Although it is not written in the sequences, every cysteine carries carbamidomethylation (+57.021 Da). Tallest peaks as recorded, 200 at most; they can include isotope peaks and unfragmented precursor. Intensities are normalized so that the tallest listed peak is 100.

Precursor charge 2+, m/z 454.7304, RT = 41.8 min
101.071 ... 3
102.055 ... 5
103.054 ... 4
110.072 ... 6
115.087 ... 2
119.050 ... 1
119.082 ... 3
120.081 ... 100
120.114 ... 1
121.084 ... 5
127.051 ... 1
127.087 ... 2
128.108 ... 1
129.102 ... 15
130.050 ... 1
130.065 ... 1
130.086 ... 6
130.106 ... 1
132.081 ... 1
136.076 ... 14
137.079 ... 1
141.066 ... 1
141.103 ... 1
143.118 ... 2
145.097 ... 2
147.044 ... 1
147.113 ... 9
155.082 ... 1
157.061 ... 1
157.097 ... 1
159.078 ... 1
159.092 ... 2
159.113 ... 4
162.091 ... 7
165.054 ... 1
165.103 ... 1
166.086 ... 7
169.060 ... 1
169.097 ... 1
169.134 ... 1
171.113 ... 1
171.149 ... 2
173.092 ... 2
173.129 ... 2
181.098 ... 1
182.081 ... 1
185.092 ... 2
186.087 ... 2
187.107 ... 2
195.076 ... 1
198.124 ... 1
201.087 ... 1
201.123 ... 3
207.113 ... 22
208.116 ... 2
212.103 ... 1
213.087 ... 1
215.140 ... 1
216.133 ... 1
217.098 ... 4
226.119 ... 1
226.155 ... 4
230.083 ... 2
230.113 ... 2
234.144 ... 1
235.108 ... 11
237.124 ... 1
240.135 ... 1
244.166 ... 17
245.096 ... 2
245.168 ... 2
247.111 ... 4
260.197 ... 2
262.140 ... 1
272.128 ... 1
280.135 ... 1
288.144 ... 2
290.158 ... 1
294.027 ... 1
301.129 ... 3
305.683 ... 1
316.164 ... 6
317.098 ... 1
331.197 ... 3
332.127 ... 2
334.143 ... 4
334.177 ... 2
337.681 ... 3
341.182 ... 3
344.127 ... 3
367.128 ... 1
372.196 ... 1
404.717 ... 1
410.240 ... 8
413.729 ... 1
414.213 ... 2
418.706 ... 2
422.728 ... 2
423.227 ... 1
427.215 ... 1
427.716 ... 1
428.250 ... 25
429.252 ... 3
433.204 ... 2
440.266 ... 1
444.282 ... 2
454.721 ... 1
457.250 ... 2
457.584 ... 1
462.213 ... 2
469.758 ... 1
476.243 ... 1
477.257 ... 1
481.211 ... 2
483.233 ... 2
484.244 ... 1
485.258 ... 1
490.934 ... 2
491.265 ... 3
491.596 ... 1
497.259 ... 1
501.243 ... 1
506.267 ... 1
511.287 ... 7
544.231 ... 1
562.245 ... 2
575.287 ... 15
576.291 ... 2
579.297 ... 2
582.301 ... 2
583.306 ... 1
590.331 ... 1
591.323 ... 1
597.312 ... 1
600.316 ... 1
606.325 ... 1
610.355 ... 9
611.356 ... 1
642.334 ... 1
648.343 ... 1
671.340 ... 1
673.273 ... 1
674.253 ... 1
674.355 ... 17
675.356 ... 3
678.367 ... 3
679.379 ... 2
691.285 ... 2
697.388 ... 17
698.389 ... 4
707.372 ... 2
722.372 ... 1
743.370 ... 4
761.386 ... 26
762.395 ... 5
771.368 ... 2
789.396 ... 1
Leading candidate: FSVM(+15.99)PSPK [0.99]
Formula: C41H65N9O12S | Precursor mass error: -1.2 ppm | Cleavages seen: 7 of 7 | Observed mass: 907.446 Da
Labelled peaks: 120.081: imm(F), 121.084: imm(F) iso1, 129.102: y1-18, 130.086: y1-17, 147.113: y1, 157.097: PS-28 internal, 159.113: SV-28 internal, 169.097: SV-18 internal, 185.092: PS internal, 187.107: SV internal, 207.113: a2, 208.116: a2 iso1, 217.098: b2-18, 226.155: y2-18, 235.108: b2, 244.166: y2, 245.096: M(+15.99)P internal, 245.168: y2 iso1, 247.111: VM(+15.99) internal, 288.144: y5(2+), 305.683: y6-64(2+), 316.164: b3-18, 331.197: y3, 332.127: M(+15.99)PS internal, 334.143: SVM(+15.99) internal, 334.177: b3, 337.681: y6(2+), 372.196: y7-18(2+), 410.240: y4-18, 422.728: prec-64(2+), 423.227: prec-64(2+) iso1, 428.250: y4, 429.252: y4 iso1, 481.211: b4, 511.287: y5-64, 575.287: y5, 576.291: y5 iso1, 610.355: y6-64, 611.356: y6-64 iso1, 674.355: y6, 675.356: y6 iso1, 697.388: y7-64, 698.389: y7-64 iso1, 743.370: y7-18, 761.386: y7, 762.395: y7 iso1

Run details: Organism(s): Homo sapiens. Recorded for this sample: material: brain; extract: sarkosyl-insoluble fraction; method: label-free LC-MS/MS, Q Exactive Plus. The peptides result from digestion with trypsin. Fragmented by HCD.